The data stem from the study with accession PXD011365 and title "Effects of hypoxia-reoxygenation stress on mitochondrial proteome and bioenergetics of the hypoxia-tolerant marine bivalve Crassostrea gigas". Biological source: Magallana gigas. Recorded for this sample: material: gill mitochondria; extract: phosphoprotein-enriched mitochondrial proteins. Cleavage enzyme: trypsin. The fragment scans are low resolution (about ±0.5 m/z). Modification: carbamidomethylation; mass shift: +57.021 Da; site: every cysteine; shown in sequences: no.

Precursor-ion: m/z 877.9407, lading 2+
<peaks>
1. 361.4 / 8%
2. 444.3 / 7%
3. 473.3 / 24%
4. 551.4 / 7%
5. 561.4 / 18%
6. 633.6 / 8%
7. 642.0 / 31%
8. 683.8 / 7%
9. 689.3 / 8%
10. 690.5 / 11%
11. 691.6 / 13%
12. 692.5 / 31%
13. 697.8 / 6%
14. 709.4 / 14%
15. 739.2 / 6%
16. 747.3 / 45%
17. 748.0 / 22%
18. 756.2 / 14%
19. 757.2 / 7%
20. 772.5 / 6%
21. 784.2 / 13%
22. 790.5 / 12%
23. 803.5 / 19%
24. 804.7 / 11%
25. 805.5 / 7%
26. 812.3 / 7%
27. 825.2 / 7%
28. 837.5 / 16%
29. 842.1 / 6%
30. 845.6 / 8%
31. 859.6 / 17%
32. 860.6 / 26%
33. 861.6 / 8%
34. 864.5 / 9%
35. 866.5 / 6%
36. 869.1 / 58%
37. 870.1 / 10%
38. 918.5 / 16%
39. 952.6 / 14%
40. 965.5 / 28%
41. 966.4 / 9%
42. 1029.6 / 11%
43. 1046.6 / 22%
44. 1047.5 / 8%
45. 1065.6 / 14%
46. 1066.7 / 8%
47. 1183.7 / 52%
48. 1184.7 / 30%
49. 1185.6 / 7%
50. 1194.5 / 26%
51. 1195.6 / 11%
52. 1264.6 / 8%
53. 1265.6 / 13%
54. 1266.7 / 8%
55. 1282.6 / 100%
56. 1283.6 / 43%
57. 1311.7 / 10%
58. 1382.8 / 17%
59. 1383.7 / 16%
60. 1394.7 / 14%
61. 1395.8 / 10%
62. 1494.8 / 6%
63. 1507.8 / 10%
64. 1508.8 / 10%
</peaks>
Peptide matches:
* MLQAQHQDLEAELTK: very strong
Mods: none
Elemental formula: C74H123N21O26S
Monoisotopic mass: 1753.8669 Da
Precursor mass error: -0.0 ppm
Share of listed intensity explained: 49%
Bonds covered: 12 of 14
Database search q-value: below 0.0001
Neutral mass: 1753.867 Da
Peak annotations:
<peaks>
1. 361.4 / 8% y(3)
2. 444.3 / 7% b(4)
3. 473.3 / 24% y(4)-NH3
4. 551.4 / 7% ?
5. 561.4 / 18% y(5)
6. 633.6 / 8% b(11)++
7. 642.0 / 31% ?
8. 683.8 / 7% ?
9. 689.3 / 8% ?
10. 690.5 / 11% y(6)
11. 691.6 / 13% ?
12. 692.5 / 31% ?
13. 697.8 / 6% ?
14. 709.4 / 14% b(6)
15. 739.2 / 6% ?
16. 747.3 / 45% ?
17. 748.0 / 22% ?
18. 756.2 / 14% y(13)++
19. 757.2 / 7% ?
20. 772.5 / 6% ?
21. 784.2 / 13% ?
22. 790.5 / 12% ?
23. 803.5 / 19% y(7)
24. 804.7 / 11% y(7) 13C
25. 805.5 / 7% ?
26. 812.3 / 7% ?
27. 825.2 / 7% ?
28. 837.5 / 16% b(7)
29. 842.1 / 6% ?
30. 845.6 / 8% ?
31. 859.6 / 17% ?
32. 860.6 / 26% ?
33. 861.6 / 8% ?
34. 864.5 / 9% ?
35. 866.5 / 6% ?
36. 869.1 / 58% prec-H2O++
37. 870.1 / 10% ?
38. 918.5 / 16% y(8)
39. 952.6 / 14% b(8)
40. 965.5 / 28% ?
41. 966.4 / 9% ?
42. 1029.6 / 11% y(9)-NH3
43. 1046.6 / 22% y(9)
44. 1047.5 / 8% ?
45. 1065.6 / 14% b(9)
46. 1066.7 / 8% b(9) 13C
47. 1183.7 / 52% y(10)
48. 1184.7 / 30% y(10) 13C
49. 1185.6 / 7% ?
50. 1194.5 / 26% b(10)
51. 1195.6 / 11% b(10) 13C
52. 1264.6 / 8% ?
53. 1265.6 / 13% b(11)
54. 1266.7 / 8% b(11) 13C
55. 1282.6 / 100% ?
56. 1283.6 / 43% ?
57. 1311.7 / 10% y(11)
58. 1382.8 / 17% y(12)
59. 1383.7 / 16% y(12) 13C
60. 1394.7 / 14% b(12)
61. 1395.8 / 10% b(12) 13C
62. 1494.8 / 6% ?
63. 1507.8 / 10% b(13)
64. 1508.8 / 10% b(13) 13C
</peaks>